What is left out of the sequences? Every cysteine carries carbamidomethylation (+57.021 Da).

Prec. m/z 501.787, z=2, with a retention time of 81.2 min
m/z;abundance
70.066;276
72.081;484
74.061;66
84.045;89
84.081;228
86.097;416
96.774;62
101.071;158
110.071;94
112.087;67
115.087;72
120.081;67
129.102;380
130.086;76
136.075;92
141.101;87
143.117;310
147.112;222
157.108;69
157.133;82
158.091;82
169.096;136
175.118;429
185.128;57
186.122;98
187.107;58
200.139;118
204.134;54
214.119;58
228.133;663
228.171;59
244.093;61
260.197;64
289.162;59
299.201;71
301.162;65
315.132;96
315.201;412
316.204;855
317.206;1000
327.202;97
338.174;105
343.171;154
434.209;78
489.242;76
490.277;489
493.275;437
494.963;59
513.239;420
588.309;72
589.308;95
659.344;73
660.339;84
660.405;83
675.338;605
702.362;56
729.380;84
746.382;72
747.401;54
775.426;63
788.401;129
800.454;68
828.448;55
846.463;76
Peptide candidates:
1. RADVSLSVR (0.99)
Modifications: none | Theoretical neutral mass: 1001.5618 Da | Intensity explained: 22% | Backbone bonds with an ion: 5 of 8 | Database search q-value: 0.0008
Peak assignments:
* 72.08 = immonium V
* 86.10 = immonium L/I
* 112.09 = immonium R-NH3
* 157.11 = y1-H2O
* 158.09 = y1-NH3
* 175.12 = y1
* 343.17 = b3
* 493.28 = p-NH3++
* 660.41 = y6
* 729.38 = b7
* 775.43 = y7
* 800.45 = a8
* 828.45 = b8
* 846.46 = y8

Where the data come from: The sample: organism: Synechococcus; treatment: cyanophage infection. Digestion of the proteins employed trypsin. Precursors were fragmented using HCD; instrument: Q Exactive.